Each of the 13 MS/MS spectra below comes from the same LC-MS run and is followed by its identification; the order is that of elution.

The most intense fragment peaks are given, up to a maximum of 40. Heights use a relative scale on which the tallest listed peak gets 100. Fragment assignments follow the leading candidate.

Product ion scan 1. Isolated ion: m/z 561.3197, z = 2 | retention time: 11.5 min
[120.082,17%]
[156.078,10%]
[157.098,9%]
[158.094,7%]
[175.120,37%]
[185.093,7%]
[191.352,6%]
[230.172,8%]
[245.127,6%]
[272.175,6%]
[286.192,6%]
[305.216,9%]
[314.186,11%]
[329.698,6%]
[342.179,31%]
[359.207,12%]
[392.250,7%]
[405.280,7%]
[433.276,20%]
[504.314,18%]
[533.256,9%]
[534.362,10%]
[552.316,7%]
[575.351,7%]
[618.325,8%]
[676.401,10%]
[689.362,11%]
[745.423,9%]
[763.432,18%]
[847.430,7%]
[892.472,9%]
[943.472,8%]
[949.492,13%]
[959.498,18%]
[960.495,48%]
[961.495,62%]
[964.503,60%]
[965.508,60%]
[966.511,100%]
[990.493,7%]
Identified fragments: [(175.120, "y1"), (359.207, "y3"), (618.325, "y6"), (689.362, "y7"), (433.276, "b1"), (504.314, "b2"), (575.351, "b3"), (676.401, "b4"), (763.432, "b5"), (158.094, "y1-NH3"), (245.127, "y2-NH3"), (342.179, "y3-NH3"), (745.423, "b5-H2O"), (405.280, "a1"), (552.316, "parent-H2O++"), (305.216, "whole tag")]
Interpretation: (tmtpro)-QAATSPSR [0.99]
Chemical formula: C40[13C]7H81N13[15N]2O16

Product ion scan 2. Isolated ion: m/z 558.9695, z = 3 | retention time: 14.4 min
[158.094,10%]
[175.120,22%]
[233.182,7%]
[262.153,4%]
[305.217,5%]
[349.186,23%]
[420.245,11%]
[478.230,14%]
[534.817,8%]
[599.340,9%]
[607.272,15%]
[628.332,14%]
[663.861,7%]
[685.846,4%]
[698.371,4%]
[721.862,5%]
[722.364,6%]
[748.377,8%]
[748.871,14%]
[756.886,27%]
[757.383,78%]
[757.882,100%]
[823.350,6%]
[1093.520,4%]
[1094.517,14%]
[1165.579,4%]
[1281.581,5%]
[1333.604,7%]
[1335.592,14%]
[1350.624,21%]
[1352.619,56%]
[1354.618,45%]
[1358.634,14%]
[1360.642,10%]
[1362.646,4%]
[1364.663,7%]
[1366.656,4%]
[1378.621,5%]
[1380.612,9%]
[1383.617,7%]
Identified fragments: [(175.120, "y1"), (262.153, "y2"), (349.186, "y3"), (478.230, "y4"), (607.272, "y5"), (823.350, "y7"), (628.332, "y8++"), (420.245, "b1"), (534.817, "b4++"), (599.340, "b5++"), (663.861, "b6++"), (158.094, "y1-NH3"), (698.371, "b7-H2O++"), (305.217, "whole tag")]
Interpretation: (tmtpro)-DK(tmtpro)SEEESSR [0.99]
Chemical formula: C56[13C]14H117N15[15N]4O27

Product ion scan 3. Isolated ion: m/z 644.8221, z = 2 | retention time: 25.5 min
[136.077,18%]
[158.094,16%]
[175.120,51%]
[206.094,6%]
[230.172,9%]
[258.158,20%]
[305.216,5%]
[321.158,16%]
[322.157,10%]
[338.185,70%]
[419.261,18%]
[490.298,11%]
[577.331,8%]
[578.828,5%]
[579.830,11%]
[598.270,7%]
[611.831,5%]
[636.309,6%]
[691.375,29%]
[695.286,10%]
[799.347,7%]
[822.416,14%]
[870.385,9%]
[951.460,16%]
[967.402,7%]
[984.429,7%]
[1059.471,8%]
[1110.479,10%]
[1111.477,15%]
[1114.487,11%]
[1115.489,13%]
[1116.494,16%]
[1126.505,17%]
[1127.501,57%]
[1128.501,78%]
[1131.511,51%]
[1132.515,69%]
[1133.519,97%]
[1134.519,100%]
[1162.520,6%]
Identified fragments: [(175.120, "y1"), (338.185, "y2"), (598.270, "y4"), (799.347, "y6"), (870.385, "y7"), (419.261, "b1"), (490.298, "b2"), (577.331, "b3"), (691.375, "b4"), (822.416, "b5"), (951.460, "b6"), (158.094, "y1-NH3"), (321.158, "y2-NH3"), (695.286, "y5-NH3"), (636.309, "parent-NH3++"), (136.077, "immonium Y"), (305.216, "whole tag")]
Interpretation: (tmtpro)-NASNMEYR [0.99]
Chemical formula: C47[13C]7H86N14[15N]2O18S

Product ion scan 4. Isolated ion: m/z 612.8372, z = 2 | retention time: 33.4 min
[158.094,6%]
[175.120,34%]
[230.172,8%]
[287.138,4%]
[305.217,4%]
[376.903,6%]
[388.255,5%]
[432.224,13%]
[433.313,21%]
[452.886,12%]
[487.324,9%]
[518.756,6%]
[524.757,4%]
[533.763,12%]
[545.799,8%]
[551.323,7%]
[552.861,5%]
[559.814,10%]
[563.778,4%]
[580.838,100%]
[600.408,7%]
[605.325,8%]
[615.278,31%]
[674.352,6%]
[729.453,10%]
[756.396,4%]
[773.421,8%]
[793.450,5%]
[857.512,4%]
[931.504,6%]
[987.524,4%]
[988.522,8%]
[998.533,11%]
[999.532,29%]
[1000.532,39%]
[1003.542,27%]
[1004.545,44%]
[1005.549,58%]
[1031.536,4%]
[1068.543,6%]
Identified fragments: [(175.120, "y1"), (432.224, "y3"), (674.352, "y5"), (773.421, "y6"), (551.323, "b2"), (793.450, "b4"), (158.094, "y1-NH3"), (287.138, "y2-NH3"), (756.396, "y6-NH3"), (487.324, "b2-CH4SO"), (600.408, "b3-CH4SO"), (729.453, "b4-CH4SO"), (857.512, "b5-CH4SO"), (580.838, "parent-CH4SO++"), (305.217, "whole tag")]
Interpretation: (tmtpro)-M(ox)VLEQER [0.90]
Chemical formula: C45[13C]7H90N12[15N]2O17S

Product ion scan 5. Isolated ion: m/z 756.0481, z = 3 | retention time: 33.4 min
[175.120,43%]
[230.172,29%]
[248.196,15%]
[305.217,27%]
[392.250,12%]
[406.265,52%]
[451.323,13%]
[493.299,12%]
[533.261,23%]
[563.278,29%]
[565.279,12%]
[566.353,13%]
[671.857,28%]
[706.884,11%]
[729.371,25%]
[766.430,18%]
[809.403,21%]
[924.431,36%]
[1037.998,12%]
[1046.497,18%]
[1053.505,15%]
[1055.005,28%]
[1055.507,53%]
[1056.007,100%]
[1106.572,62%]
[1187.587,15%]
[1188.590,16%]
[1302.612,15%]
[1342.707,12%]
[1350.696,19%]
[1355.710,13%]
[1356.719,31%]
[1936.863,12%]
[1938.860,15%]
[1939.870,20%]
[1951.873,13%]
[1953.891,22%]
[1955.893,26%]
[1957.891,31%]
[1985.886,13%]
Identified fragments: [(175.120, "y1"), (565.279, "y5"), (1342.707, "y9"), (671.857, "y9++"), (729.371, "y10++"), (392.250, "b1"), (493.299, "b2"), (809.403, "b5"), (924.431, "b6"), (1037.998, "b14-NH3++"), (305.217, "whole tag")]
Interpretation: (tmtpro)-STSNDDSEEK(tmtpro)TASMR [0.90]
Chemical formula: C78[13C]14H154N22[15N]4O37S

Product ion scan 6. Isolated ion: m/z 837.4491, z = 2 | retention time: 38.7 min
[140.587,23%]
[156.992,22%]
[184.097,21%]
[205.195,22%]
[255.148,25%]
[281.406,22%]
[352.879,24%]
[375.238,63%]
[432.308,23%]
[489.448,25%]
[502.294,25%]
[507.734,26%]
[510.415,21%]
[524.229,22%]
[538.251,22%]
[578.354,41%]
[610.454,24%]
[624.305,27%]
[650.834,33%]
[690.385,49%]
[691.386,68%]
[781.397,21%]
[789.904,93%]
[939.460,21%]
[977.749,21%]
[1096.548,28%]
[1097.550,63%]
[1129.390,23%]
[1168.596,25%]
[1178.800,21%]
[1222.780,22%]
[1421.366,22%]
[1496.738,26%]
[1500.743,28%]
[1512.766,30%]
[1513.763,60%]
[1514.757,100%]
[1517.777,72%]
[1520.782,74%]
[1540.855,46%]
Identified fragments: [(375.238, "y3"), (690.385, "y6"), (1096.548, "y10"), (578.354, "b3")]
Interpretation: (tmtpro)-TTAPGHDLSDTVR [0.90]
Chemical formula: C64[13C]7H117N19[15N]2O25

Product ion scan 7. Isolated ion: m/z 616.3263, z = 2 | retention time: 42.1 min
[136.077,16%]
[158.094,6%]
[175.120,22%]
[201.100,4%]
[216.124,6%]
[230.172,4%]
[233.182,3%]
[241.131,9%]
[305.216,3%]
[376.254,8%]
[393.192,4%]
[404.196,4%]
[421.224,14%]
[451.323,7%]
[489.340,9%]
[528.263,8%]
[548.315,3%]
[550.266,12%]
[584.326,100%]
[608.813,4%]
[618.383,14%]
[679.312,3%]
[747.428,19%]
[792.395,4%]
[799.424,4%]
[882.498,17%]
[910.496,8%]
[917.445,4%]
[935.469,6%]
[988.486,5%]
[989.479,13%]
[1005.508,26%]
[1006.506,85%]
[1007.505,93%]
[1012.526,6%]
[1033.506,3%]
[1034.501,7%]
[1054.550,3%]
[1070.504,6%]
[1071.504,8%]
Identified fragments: [(175.120, "y1"), (376.254, "b1"), (489.340, "b2"), (618.383, "b3"), (747.428, "b4"), (910.496, "b5"), (158.094, "y1-NH3"), (421.224, "y3-CH4SO"), (550.266, "y4-CH4SO"), (679.312, "y5-CH4SO"), (792.395, "y6-CH4SO"), (882.498, "a5"), (584.326, "parent-CH4SO++"), (136.077, "immonium Y"), (305.216, "whole tag")]
Interpretation: (tmtpro)-AIEEYM(ox)R [0.99]
Chemical formula: C47[13C]7H87N11[15N]2O17S

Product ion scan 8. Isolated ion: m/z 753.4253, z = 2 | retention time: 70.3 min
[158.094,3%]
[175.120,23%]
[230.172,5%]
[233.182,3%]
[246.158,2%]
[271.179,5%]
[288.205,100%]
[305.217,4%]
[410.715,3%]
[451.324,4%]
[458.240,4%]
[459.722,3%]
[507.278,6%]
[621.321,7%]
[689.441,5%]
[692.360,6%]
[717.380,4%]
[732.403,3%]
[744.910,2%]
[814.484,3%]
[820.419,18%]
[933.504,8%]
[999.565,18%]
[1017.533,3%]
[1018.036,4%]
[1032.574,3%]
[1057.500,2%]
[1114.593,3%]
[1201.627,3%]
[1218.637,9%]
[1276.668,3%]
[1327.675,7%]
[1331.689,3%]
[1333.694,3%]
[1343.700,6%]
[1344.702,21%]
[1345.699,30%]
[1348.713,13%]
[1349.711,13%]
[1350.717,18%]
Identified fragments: [(175.120, "y1"), (288.205, "y2"), (814.484, "y7"), (999.565, "y9"), (1114.593, "y10"), (507.278, "b2"), (621.321, "b3"), (692.360, "b4"), (820.419, "b5"), (933.504, "b6"), (1032.574, "b7"), (1218.637, "b9"), (158.094, "y1-NH3"), (271.179, "y2-NH3"), (744.910, "parent-NH3++"), (305.217, "whole tag")]
Interpretation: (tmtpro)-SDNAQIVADIR [0.99]
Chemical formula: C57[13C]7H109N17[15N]2O22

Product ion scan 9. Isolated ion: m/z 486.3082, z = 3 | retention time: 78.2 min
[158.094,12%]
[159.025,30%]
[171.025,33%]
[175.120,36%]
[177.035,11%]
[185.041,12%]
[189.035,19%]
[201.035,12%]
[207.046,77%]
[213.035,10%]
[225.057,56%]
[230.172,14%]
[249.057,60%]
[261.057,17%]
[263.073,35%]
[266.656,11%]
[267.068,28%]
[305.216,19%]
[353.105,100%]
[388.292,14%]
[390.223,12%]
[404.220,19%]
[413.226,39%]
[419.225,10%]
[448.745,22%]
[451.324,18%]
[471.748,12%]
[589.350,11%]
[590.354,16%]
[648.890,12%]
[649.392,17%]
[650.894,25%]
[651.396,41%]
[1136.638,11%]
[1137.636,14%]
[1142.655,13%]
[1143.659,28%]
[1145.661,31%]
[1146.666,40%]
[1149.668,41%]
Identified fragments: [(175.120, "y1"), (589.350, "y5"), (158.094, "y1-NH3"), (305.216, "whole tag")]
Interpretation: (tmtpro)-K(tmtpro)MPFIGR [0.90]
Chemical formula: C55[13C]14H115N13[15N]4O14S

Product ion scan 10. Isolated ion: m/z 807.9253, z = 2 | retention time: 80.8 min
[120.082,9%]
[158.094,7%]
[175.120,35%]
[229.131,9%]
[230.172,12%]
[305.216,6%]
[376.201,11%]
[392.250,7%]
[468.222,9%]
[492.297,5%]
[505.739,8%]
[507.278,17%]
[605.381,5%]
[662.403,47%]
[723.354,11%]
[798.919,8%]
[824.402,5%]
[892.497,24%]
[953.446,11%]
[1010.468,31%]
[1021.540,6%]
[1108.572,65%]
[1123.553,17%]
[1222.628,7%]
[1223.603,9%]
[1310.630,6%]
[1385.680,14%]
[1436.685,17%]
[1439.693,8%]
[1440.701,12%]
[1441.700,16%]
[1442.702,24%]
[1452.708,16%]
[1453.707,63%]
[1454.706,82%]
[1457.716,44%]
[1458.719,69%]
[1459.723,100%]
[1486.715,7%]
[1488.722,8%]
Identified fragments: [(175.120, "y1"), (492.297, "y4"), (605.381, "y5"), (662.403, "y6"), (892.497, "y8"), (1021.540, "y9"), (1108.572, "y10"), (1223.603, "y11"), (392.250, "b1"), (507.278, "b2"), (723.354, "b4"), (824.402, "b5"), (953.446, "b6"), (1010.468, "b7"), (1123.553, "b8"), (1222.628, "b9"), (158.094, "y1-NH3"), (229.131, "y2-NH3"), (376.201, "y3-NH3"), (798.919, "parent-H2O++"), (120.082, "immonium F"), (305.216, "whole tag")]
Interpretation: (tmtpro)-SDSETEGLVFAR [0.99]
Chemical formula: C63[13C]7H112N16[15N]2O25

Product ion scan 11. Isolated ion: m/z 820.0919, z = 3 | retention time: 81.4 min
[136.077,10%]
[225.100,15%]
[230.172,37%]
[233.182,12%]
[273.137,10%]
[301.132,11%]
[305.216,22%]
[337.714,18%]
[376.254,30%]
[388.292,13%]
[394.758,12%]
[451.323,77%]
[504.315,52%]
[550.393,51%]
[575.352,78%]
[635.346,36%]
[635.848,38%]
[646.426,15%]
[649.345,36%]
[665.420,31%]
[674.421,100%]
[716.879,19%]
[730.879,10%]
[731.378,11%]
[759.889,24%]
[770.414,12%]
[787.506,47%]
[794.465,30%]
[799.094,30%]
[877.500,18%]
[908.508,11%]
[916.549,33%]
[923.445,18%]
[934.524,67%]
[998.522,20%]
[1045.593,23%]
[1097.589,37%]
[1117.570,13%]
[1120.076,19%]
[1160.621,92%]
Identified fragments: [(451.323, "y1"), (550.393, "y2"), (665.420, "y3"), (794.465, "y4"), (998.522, "y6"), (376.254, "b1"), (504.315, "b2"), (575.352, "b3"), (674.421, "b4"), (787.506, "b5"), (916.549, "b6"), (1045.593, "b7"), (1160.621, "b8"), (649.345, "b9++"), (730.879, "b10++"), (877.500, "y5-CH4SO"), (934.524, "y6-CH4SO"), (1097.589, "y7-CH4SO"), (646.426, "a4"), (273.137, "HY-CO internal"), (301.132, "HY internal"), (136.077, "immonium Y"), (305.216, "whole tag"), (731.378, "b10++ M+1")]
Interpretation: (tmtpro)-AQAVLEEDHYGM(ox)EDVK(tmtpro) [0.99]
Chemical formula: C94[13C]14H170N22[15N]4O36S

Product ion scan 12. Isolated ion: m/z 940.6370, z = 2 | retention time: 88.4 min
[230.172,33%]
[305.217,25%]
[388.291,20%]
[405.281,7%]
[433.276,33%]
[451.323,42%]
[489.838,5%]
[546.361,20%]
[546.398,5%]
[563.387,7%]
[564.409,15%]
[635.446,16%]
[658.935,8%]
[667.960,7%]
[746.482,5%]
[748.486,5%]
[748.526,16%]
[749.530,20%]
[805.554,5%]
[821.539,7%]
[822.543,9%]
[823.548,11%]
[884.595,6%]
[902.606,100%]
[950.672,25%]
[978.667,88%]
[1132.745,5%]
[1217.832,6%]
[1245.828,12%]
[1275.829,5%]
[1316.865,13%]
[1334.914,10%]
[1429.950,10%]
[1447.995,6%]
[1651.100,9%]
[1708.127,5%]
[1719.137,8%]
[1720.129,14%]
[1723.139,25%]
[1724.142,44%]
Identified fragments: [(451.323, "y1"), (564.409, "y2"), (635.446, "y3"), (748.526, "y4"), (805.554, "y5"), (902.606, "y6"), (1334.914, "y7"), (667.960, "y7++"), (1447.995, "y8"), (433.276, "b1"), (546.361, "b2"), (978.667, "b3"), (1132.745, "b5"), (1245.828, "b6"), (1316.865, "b7"), (658.935, "b7++"), (1429.950, "b8"), (546.398, "y2-H2O"), (405.281, "a1"), (950.672, "a3"), (1217.832, "a6"), (305.217, "whole tag")]
Interpretation: (tmtpro)-QLK(tmtpro)PGLAIK(tmtpro) [0.99]
Chemical formula: C69[13C]21H157N15[15N]6O20

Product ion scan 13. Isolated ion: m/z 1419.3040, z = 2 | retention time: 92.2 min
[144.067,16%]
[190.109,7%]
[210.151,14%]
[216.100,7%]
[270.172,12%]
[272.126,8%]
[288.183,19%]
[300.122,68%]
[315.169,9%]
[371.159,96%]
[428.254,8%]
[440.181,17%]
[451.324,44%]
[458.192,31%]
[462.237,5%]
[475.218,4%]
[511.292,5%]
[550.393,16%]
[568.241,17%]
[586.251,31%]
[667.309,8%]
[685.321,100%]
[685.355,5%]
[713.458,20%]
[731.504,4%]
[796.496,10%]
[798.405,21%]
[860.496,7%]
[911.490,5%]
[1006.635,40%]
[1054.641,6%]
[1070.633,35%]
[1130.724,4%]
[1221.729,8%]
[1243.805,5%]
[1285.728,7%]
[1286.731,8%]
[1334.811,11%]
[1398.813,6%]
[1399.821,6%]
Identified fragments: [(451.324, "y1"), (550.393, "y2"), (713.458, "y3"), (860.496, "y4"), (1070.633, "y6"), (1285.728, "y8"), (1398.813, "y9"), (300.122, "b3"), (371.159, "b4"), (458.192, "b5"), (586.251, "b6"), (685.321, "b7"), (798.405, "b8"), (911.490, "b9"), (796.496, "y4-CH4SO"), (1006.635, "y6-CH4SO"), (1221.729, "y8-CH4SO"), (1334.811, "y9-CH4SO"), (440.181, "b5-H2O"), (568.241, "b6-H2O"), (667.309, "b7-H2O"), (272.126, "a3"), (216.100, "SQ internal"), (315.169, "SQV internal"), (428.254, "SQVL internal"), (1286.731, "y8 M+1"), (1399.821, "y9 M+1")]
Interpretation: (ac)-ADAASQVLLGSGLTILSQPLM(ox)YVK(tmtpro) [0.99]
Chemical formula: C121[13C]7H214N28[15N]2O39S

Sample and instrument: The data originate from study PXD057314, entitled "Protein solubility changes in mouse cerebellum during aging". The sample derives from Mus musculus. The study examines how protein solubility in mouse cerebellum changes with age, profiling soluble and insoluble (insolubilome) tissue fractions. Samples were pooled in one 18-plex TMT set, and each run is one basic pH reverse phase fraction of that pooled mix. Sample details: run type: fraction series; material: cerebellum; fraction: 42. Digested with trypsin. Mass spectrometer Orbitrap Exploris 480, fragmentation HCD.